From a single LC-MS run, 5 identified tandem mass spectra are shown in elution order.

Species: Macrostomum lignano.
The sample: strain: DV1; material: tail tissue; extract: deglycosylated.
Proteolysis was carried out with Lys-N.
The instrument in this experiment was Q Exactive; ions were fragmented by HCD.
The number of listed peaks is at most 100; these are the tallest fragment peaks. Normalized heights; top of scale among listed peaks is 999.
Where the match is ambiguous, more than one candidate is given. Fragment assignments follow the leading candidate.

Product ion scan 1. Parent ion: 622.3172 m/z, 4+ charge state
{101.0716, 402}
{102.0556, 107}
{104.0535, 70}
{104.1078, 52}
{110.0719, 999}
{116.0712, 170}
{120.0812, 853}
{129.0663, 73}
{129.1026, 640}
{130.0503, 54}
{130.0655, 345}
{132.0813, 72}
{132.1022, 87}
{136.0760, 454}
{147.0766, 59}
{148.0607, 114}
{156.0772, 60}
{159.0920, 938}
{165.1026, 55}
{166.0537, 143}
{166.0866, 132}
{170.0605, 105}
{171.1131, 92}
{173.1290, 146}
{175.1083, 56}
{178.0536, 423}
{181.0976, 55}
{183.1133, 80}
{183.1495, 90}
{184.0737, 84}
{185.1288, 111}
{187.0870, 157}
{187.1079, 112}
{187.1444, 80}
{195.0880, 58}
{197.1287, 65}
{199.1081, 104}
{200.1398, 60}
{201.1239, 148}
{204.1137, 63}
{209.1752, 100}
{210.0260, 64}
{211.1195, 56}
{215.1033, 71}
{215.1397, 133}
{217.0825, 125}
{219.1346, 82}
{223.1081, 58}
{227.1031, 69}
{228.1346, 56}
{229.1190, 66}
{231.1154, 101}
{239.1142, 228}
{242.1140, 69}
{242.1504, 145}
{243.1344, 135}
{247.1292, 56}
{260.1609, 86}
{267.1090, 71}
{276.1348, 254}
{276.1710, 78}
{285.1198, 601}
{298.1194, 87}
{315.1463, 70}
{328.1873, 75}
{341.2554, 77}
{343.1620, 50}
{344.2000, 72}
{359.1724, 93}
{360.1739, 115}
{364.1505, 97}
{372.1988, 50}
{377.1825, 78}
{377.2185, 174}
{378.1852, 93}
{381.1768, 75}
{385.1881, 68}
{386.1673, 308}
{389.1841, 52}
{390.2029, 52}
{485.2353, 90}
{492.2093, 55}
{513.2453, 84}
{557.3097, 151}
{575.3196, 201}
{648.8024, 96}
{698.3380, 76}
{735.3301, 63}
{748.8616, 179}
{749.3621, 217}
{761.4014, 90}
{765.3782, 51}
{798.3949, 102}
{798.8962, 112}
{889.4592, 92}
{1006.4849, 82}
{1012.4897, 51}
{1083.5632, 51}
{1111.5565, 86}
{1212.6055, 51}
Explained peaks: 148.0607 [y1]; 285.1198 [y2]; 386.1673 [y3]; 485.2353 [y4]; 735.3301 [y6]; 648.8024 [y11^2]; 698.3380 [y12^2]; 748.8616 [y13^2]; 798.3949 [y14^2]; 276.1710 [b2]; 377.2185 [b3]; 575.3196 [b5]; 761.4014 [b6]; 889.4592 [b7]; 130.0503 [y1-H2O]; 267.1090 [y2-H2O]; 557.3097 [b5-H2O]; 372.1988 [b6-H2O^2]; 171.1131 [int TP-CO]; 173.1290 [int VT-CO]; 181.0976 [int TP-H2O]; 183.1133 [int VT-H2O]; 199.1081 [int TP]; 200.1398 [int QV-CO]; 201.1239 [int VT]; 211.1195 [int TH-CO]; 228.1346 [int QV]; 239.1142 [int TH]; 315.1463 [int WQ]; 385.1881 [int PTW]; 513.2453 [int PTWQ]; 101.0716 [immonium Q]; 102.0556 [immonium E]; 110.0719 [immonium H]; 120.0812 [immonium F]; 136.0760 [immonium Y]; 159.0920 [immonium W]; 749.3621 [y13^2 13C]; 798.8962 [y14^2 13C]
Potential peptides: {"KFTPTWQVTVGRNYASYVTHE as its M+2 isotope": "confident, 99%"}
Molecular formula: C114H166N30O33; Calculated monoisotopic mass: 2483.2234 Da; Share of listed intensity explained: 55%; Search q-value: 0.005; Order taken from the database: K1-F2, P4-T5, G11-A15, S16-Y17

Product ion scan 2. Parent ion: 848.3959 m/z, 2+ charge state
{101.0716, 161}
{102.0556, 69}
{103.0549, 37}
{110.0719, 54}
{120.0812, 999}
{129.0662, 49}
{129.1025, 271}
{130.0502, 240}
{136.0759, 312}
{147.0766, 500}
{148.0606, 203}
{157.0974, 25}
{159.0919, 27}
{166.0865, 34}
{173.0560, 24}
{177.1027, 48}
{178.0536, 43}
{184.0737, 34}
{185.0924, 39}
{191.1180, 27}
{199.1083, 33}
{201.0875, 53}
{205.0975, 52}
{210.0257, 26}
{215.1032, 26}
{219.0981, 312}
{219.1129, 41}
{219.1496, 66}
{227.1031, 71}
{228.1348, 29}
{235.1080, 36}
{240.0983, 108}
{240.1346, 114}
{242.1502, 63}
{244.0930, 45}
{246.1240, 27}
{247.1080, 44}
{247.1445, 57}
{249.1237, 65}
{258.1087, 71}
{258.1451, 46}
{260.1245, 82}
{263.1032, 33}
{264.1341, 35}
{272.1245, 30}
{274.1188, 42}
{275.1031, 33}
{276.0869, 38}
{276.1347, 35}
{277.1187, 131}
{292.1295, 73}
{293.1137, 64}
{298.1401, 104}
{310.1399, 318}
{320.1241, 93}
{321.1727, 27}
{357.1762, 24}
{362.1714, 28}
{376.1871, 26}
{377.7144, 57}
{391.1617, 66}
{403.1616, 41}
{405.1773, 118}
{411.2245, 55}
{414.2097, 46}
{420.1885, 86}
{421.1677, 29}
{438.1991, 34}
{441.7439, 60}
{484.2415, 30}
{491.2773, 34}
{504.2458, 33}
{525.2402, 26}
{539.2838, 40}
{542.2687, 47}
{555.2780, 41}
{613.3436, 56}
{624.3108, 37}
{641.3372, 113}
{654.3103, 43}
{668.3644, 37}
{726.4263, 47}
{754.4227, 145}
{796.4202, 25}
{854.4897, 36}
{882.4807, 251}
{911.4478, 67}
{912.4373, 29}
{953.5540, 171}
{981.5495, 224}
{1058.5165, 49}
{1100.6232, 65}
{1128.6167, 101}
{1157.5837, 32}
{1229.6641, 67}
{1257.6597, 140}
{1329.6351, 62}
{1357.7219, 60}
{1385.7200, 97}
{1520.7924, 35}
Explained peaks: 148.0606 [y1]; 219.0981 [y2]; 258.1451 [b2]; 484.2415 [b4]; 555.2780 [b5]; 668.3644 [b6]; 796.4202 [b7]; 911.4478 [b8]; 1058.5165 [b9]; 1157.5837 [b10]; 1329.6351 [b12]; 130.0502 [y1-H2O]; 201.0875 [y2-H2O]; 405.1773 [y4-H2O]; 240.1346 [b2-H2O]; 272.1245 [int VDG]; 276.1347 [int GFA]; 298.1401 [int PEA]; 320.1241 [int DGF]; 357.1762 [int LQD]; 362.1714 [int DFV]; 391.1617 [int QDF]; 411.2245 [int PEAL]; 504.2458 [int LQDF]; 539.2838 [int PEALQ]; 654.3103 [int PEALQD]; 101.0716 [immonium Q]; 102.0556 [immonium E]; 120.0812 [immonium F]
Potential peptides: {"KEPEALQDFVDGFAE as its M+1 isotope": "probable, 90%"}
Molecular formula: C76H111N17O27; Calculated monoisotopic mass: 1693.7835 Da; Share of listed intensity explained: 37%; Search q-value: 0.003; Order taken from the database: K1-E2, P3-E4, D11-G12

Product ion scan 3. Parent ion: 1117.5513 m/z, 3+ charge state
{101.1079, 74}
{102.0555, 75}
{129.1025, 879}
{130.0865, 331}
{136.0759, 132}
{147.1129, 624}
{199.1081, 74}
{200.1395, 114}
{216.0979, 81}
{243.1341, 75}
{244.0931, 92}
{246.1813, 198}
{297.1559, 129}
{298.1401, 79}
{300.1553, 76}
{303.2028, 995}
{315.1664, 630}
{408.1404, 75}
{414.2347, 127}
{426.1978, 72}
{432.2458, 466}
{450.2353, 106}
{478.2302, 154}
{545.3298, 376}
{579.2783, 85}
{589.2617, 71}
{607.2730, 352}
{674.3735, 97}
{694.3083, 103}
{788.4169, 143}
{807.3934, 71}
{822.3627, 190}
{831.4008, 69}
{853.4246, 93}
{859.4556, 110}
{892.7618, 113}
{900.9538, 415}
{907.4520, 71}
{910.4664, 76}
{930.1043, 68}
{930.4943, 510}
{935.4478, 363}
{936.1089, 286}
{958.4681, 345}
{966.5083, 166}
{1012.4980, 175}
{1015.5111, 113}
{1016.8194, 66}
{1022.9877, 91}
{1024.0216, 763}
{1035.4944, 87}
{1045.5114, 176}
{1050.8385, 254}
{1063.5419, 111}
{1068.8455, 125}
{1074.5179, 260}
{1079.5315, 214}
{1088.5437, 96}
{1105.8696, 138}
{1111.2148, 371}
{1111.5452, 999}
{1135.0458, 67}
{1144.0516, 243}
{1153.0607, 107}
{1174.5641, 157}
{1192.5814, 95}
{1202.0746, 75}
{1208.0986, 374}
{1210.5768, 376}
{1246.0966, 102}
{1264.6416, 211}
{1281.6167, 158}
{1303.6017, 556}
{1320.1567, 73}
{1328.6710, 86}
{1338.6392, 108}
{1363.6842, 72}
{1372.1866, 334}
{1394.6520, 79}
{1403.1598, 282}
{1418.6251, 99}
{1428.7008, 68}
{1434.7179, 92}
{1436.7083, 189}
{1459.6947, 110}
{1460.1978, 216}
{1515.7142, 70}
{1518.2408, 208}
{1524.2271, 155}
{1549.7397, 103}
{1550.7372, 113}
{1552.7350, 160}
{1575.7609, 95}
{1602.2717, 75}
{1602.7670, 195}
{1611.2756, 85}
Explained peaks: 147.1129 [y1]; 246.1813 [y2]; 303.2028 [y3]; 432.2458 [y4]; 545.3298 [y5]; 674.3735 [y6]; 788.4169 [y7]; 859.4556 [y8]; 930.4943 [y9]; 1045.5114 [y10]; 1174.5641 [y11]; 1303.6017 [y12]; 1418.6251 [y13]; 900.9538 [y16^2]; 958.4681 [y17^2]; 1022.9877 [y18^2]; 1079.5315 [y19^2]; 1144.0516 [y20^2]; 1208.0986 [y21^2]; 1264.6416 [y22^2]; 1328.6710 [y23^2]; 1372.1866 [y24^2]; 1436.7083 [y25^2]; 1518.2408 [y26^2]; 1012.4980 [y26^3]; 1575.7609 [y27^2]; 1050.8385 [y27^3]; 1611.2756 [y28^2]; 1074.5179 [y28^3]; 200.1395 [b2]; 315.1664 [b3]; 478.2302 [b4]; 607.2730 [b5]; 694.3083 [b6]; 822.3627 [b7]; 935.4478 [b8]; 1063.5419 [b9]; 1192.5814 [b10]; 1434.7179 [b12]; 1549.7397 [b13]; 853.4246 [b14^2]; 966.5083 [b16^2]; 1024.0216 [b17^2]; 1088.5437 [b18^2]; 1153.0607 [b19^2]; 1210.5768 [b20^2]; 1246.0966 [b21^2]; 1281.6167 [b22^2]; 1338.6392 [b23^2]; 1403.1598 [b24^2]; 1459.6947 [b25^2]; 1524.2271 [b26^2]; 1552.7350 [b27^2]; 1602.2717 [b28^2]; 129.1025 [y1-H2O]; 130.0865 [y1-NH3]; 414.2347 [y4-H2O]; 1135.0458 [y20-H2O^2]; 1320.1567 [y23-NH3^2]; 1363.6842 [y24-NH3^2]; 1602.7670 [y28-NH3^2]; 297.1559 [b3-H2O]; 298.1401 [b3-NH3]; 589.2617 [b5-H2O]; 1015.5111 [b17-NH3^2]; 1202.0746 [b20-NH3^2]; 1394.6520 [b24-NH3^2]; 1515.7142 [b26-NH3^2]; 101.1079 [a1]; 450.2353 [a4]; 579.2783 [a5]; 907.4520 [a8]; 1111.2148 [prec-H2O^3]; 1111.5452 [prec-NH3^3]; 216.0979 [int SQ]; 243.1341 [int EL]; 244.0931 [int NE]; 300.1553 [int LEG]; 408.1404 [int DYE]; 102.0555 [immonium E]; 136.0759 [immonium Y]; 1460.1978 [b25^2 13C]; 1550.7372 [b13 13C]
Potential peptides: {"KADYESQIKELEDRLLDEEDAANELEGVK as its M+1 isotope": "confident, 99%"}
Molecular formula: C142H229N37O56; Calculated monoisotopic mass: 3348.6209 Da; Share of listed intensity explained: 93%; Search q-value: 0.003; Order taken from the database: none

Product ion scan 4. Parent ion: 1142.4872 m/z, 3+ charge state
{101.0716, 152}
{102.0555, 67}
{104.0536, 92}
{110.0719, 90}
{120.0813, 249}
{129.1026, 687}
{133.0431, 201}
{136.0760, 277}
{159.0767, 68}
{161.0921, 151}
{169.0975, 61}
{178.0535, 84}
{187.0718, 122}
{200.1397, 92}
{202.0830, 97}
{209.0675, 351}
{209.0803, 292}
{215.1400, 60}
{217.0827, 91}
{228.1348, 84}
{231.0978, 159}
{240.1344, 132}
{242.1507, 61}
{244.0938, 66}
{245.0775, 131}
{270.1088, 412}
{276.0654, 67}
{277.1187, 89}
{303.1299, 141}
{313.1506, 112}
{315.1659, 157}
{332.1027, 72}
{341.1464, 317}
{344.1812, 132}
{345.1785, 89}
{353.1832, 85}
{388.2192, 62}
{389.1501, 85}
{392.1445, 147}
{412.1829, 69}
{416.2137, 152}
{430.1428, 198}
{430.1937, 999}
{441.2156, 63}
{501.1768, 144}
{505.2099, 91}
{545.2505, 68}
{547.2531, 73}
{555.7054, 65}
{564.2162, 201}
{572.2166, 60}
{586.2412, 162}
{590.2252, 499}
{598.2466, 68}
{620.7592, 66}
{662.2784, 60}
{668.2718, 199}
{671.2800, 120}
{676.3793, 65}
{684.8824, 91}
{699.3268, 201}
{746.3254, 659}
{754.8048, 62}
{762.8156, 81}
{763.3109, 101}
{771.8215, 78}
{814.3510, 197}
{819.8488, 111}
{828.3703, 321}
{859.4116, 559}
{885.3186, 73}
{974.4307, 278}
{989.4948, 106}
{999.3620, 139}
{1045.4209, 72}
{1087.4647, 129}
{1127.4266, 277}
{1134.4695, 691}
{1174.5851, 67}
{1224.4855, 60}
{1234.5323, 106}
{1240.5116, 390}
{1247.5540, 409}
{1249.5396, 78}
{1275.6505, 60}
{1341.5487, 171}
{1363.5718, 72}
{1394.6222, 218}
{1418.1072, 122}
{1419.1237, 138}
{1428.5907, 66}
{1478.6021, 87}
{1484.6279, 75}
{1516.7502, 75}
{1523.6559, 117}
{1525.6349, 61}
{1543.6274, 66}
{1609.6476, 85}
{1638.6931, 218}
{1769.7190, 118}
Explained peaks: 161.0921 [y2]; 430.1937 [y5]; 590.2252 [y6]; 746.3254 [y7]; 859.4116 [y8]; 974.4307 [y9]; 1134.4695 [y10]; 1247.5540 [y11]; 1394.6222 [y12]; 1523.6559 [y13]; 1638.6931 [y14]; 819.8488 [y14^2]; 1769.7190 [y15]; 345.1785 [b3]; 505.2099 [b4]; 668.2718 [b5]; 885.3186 [b7]; 999.3620 [b8]; 1127.4266 [b9]; 564.2162 [b9^2]; 1240.5116 [b10]; 620.7592 [b10^2]; 1341.5487 [b11]; 671.2800 [b11^2]; 1428.5907 [b12]; 771.8215 [b13^2]; 828.3703 [b14^2]; 1418.1072 [b23^2]; 412.1829 [y5-H2O]; 572.2166 [y6-H2O]; 240.1344 [b2-H2O]; 555.7054 [b9-NH3^2]; 662.2784 [b11-H2O^2]; 762.8156 [b13-H2O^2]; 763.3109 [b13-NH3^2]; 159.0767 [int DA-CO]; 187.0718 [int DA]; 200.1397 [int NL-CO]; 202.0830 [int SN]; 215.1400 [int IT]; 217.0827 [int ES]; 228.1348 [int NL]; 242.1507 [int QI]; 244.0938 [int GDA]; 245.0775 [int DE]; 270.1088 [int PGD]; 276.0654 [int C(+57.02)D]; 277.1187 [int EF]; 303.1299 [int TSN]; 315.1659 [int SNL]; 332.1027 [int C(+57.02)GN]; 341.1464 [int PGDA]; 389.1501 [int LC(+57.02)D]; 392.1445 [int DEF]; 416.2137 [int ITSN]; 430.1428 [int C(+57.02)PGD]; 545.2505 [int C(+57.02)DLR]; 101.0716 [immonium Q]; 102.0555 [immonium E]; 104.0536 [immonium M]; 120.0813 [immonium F]; 133.0431 [immonium C(cam)]; 136.0760 [immonium Y]
Potential peptides: {"KESC(+57.02)YC(+57.02)GNQITSNLMDEFLC(+57.02)DLRC(+57.02)PGDAA as its M+1 isotope": "confident, 99%"}
Molecular formula: C139H218N40O51S5; Calculated monoisotopic mass: 3423.4298 Da; Share of listed intensity explained: 72%; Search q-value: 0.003; Source protein: WSC domain-containing protein (BOX15_Mlig011106g1, A0A267GJL4); Residues: 22-50; Order taken from the database: K1-S3, C6-G7, P25-D27

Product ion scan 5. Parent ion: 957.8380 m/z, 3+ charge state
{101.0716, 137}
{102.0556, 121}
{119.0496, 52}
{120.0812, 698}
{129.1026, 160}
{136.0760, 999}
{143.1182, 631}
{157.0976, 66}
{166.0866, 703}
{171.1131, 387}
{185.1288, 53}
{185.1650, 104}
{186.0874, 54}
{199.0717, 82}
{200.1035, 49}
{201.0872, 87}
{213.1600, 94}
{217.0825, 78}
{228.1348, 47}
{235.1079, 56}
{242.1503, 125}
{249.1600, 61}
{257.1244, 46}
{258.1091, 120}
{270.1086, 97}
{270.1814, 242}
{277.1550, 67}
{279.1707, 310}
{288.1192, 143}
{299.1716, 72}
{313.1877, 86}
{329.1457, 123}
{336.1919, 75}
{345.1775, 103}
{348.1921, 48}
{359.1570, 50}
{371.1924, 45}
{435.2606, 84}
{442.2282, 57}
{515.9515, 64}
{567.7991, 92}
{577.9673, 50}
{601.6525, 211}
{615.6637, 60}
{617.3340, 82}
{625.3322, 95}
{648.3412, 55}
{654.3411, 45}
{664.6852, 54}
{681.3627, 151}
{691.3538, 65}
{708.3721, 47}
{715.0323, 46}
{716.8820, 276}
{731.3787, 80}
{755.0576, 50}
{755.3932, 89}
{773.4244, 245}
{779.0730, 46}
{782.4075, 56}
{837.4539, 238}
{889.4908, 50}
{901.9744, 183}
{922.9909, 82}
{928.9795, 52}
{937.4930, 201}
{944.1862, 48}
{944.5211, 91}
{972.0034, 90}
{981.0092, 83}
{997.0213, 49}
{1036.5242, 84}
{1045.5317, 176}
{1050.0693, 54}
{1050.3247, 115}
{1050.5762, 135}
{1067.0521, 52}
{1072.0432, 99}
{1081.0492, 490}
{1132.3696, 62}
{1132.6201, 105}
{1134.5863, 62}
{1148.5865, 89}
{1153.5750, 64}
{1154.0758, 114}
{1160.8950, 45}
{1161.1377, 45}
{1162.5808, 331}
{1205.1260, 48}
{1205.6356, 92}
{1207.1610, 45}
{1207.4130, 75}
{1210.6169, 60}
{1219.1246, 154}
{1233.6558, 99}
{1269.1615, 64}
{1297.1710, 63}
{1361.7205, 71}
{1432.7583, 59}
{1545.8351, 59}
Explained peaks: 166.0866 [y1]; 279.1707 [y2]; 336.1919 [y3]; 435.2606 [y4]; 345.1775 [b3]; 889.4908 [b7]; 1134.5863 [b10]; 567.7991 [b10^2]; 1233.6558 [b11]; 617.3340 [b11^2]; 1361.7205 [b12]; 681.3627 [b12^2]; 1432.7583 [b13]; 716.8820 [b13^2]; 1545.8351 [b14]; 773.4244 [b14^2]; 837.4539 [b15^2]; 901.9744 [b16^2]; 937.4930 [b17^2]; 981.0092 [b18^2]; 1045.5317 [b19^2]; 1081.0492 [b20^2]; 1162.5808 [b21^2]; 1219.1246 [b22^2]; 1297.1710 [b24^2]; 299.1716 [b5-NH3^2]; 708.3721 [b13-NH3^2]; 928.9795 [b17-NH3^2]; 972.0034 [b18-H2O^2]; 1036.5242 [b19-H2O^2]; 1072.0432 [b20-H2O^2]; 1153.5750 [b21-H2O^2]; 1154.0758 [b21-NH3^2]; 1210.6169 [b22-NH3^2]; 129.1026 [int VG-CO]; 143.1182 [int AV-CO]; 157.0976 [int VG]; 171.1131 [int AV]; 185.1288 [int AL]; 185.1650 [int LV-CO]; 199.0717 [int TD-H2O]; 200.1035 [int QA]; 201.0872 [int EA]; 213.1600 [int LV]; 217.0825 [int TD]; 228.1348 [int VQ]; 235.1079 [int AY]; 242.1503 [int LQ]; 249.1600 [int YL-CO]; 258.1091 [int QE]; 270.1086 [int EAS-H2O]; 270.1814 [int LVG]; 277.1550 [int YL]; 288.1192 [int EAS]; 313.1877 [int QAL]; 329.1457 [int QEA]; 348.1921 [int AYL]; 359.1570 [int ASEA]; 371.1924 [int LQE]; 442.2282 [int ALQE]; 101.0716 [immonium Q]; 102.0556 [immonium E]; 120.0812 [immonium F]; 136.0760 [immonium Y]
Potential peptides: {"KTDLRFQSSAVQALQEASEAYLVGLF": "confident, 99%"}
Molecular formula: C129H203N33O41; Calculated monoisotopic mass: 2870.4814 Da; Share of listed intensity explained: 80%; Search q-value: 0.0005; Order taken from the database: K1-D3, L4-Q7, S8-A10